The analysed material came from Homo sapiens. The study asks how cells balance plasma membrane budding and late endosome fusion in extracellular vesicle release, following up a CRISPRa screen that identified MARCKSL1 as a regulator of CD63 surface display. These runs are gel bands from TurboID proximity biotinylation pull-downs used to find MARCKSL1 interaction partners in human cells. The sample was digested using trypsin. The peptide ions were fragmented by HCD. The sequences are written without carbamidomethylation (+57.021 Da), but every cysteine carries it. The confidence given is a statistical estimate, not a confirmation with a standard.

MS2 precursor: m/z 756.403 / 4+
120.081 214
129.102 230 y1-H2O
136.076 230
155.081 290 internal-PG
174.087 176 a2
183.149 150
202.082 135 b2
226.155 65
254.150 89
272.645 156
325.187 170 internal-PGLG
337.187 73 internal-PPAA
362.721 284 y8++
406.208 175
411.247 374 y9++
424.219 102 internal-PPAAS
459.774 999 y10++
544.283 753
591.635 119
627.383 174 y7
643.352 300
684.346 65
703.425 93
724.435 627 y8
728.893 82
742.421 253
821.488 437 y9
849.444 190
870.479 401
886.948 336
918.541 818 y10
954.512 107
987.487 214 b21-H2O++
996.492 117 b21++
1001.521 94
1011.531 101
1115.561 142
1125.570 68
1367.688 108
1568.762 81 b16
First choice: NSPGLGSLVSPHGPHMPPAASIPPPPGLGGVK, 60%
Measured neutral mass: 3021.583 Da